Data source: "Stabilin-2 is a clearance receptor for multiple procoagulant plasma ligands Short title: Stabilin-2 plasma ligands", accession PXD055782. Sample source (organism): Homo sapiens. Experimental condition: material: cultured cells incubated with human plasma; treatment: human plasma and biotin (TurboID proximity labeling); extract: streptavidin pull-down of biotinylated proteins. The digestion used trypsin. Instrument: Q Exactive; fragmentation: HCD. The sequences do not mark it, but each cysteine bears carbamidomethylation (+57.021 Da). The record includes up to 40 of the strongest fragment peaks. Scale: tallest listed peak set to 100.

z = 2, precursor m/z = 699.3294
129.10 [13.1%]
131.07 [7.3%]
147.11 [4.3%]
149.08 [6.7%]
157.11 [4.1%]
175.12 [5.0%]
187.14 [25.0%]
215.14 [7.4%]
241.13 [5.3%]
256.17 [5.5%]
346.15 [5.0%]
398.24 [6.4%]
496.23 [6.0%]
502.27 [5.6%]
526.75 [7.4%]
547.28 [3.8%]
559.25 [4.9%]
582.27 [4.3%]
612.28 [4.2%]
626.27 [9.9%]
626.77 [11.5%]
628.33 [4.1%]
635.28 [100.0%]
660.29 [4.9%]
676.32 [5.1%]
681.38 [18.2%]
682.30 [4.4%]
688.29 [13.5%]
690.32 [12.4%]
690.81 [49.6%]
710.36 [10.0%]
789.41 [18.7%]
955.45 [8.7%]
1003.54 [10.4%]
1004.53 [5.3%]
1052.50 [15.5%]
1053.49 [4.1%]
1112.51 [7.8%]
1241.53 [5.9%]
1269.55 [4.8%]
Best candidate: RESGEEFRMEK
P(correct): 99%
Elemental formula: C57H92N18O21S
Calculated mass: 1396.6405 Da
Error: +2.7 ppm
Matched intensity: 32%
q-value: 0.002
Protein: Alpha-2-macroglobulin receptor-associated protein (LRPAP1, P30533)
Protein's organism: Homo sapiens
Observed mass: 1396.644 Da
Residues the ladder does not order: S3-E5, F7-R8, M9-E10
Peak assignments:
129.10 [13.1%] y1-H2O
131.07 [7.3%] unknown
147.11 [4.3%] y1
149.08 [6.7%] unknown
157.11 [4.1%] unknown
175.12 [5.0%] unknown
187.14 [25.0%] unknown
215.14 [7.4%] unknown
241.13 [5.3%] unknown
256.17 [5.5%] unknown
346.15 [5.0%] unknown
398.24 [6.4%] unknown
496.23 [6.0%] b8^2+
502.27 [5.6%] unknown
526.75 [7.4%] unknown
547.28 [3.8%] unknown
559.25 [4.9%] b5
582.27 [4.3%] unknown
612.28 [4.2%] y10-H2O^2+
626.27 [9.9%] b10^2+
626.77 [11.5%] unknown
628.33 [4.1%] unknown
635.28 [100.0%] unknown
660.29 [4.9%] a6
676.32 [5.1%] unknown
681.38 [18.2%] unknown
682.30 [4.4%] unknown
688.29 [13.5%] b6
690.32 [12.4%] precursor-H2O^2+
690.81 [49.6%] precursor-NH3^2+
710.36 [10.0%] y5
789.41 [18.7%] unknown
955.45 [8.7%] unknown
1003.54 [10.4%] unknown
1004.53 [5.3%] unknown
1052.50 [15.5%] unknown
1053.49 [4.1%] unknown
1112.51 [7.8%] y9
1241.53 [5.9%] y10
1269.55 [4.8%] unknown
Further peaks fit a co-eluting peptide: KGCPPDDIENPR, charge 2, m/z 699.33; its peaks: y1 175.12, b3 346.15, y5 628.33, y8 955.45, y9 1052.50, y11 1269.55